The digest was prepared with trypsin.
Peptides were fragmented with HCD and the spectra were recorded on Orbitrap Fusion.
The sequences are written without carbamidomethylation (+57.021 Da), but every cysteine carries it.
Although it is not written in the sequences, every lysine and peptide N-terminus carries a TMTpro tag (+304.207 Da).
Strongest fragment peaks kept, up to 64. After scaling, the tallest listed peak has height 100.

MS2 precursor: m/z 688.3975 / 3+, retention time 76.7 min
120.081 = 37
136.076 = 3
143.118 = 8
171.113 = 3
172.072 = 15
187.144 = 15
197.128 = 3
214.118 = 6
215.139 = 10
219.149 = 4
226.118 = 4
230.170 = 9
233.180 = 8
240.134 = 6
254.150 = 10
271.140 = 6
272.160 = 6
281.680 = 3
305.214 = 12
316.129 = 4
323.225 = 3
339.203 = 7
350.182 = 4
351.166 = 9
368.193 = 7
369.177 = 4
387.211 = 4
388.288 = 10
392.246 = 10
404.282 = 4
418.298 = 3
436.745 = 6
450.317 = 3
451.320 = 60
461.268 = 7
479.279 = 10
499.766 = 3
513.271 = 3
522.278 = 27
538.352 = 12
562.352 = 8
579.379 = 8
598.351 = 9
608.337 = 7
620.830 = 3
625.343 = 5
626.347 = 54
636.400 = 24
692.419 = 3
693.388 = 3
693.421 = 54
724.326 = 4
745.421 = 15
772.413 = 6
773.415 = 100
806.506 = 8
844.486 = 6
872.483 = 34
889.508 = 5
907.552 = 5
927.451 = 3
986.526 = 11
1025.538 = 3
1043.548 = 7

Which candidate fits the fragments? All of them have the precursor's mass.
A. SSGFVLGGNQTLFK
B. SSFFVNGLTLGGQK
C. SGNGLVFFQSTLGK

B
The matched b and y ions number 3 for A, 13 for B and 2 for C.

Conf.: near certain
Peak annotations: {"451.320": "y1", "579.379": "y2", "636.400": "y3", "693.421": "y4", "806.506": "y5", "907.552": "y6", "392.246": "b1", "479.279": "b2", "626.347": "b3", "773.415": "b4", "872.483": "b5", "986.526": "b6", "1043.548": "b7", "562.352": "y2-NH3", "281.680": "y2-NH3 2+", "461.268": "b2-H2O", "608.337": "b3-H2O", "1025.538": "b7-H2O", "598.351": "a3", "745.421": "a4", "844.486": "a5", "143.118": "internal GL-CO", "171.113": "internal GL", "172.072": "internal NG", "187.144": "internal LT-CO", "197.128": "internal LT-H2O", "214.118": "internal VN", "215.139": "internal LT", "254.150": "internal GLT-H2O", "271.140": "internal VNG", "272.160": "internal GLT", "120.081": "F immonium", "305.214": "whole tag"}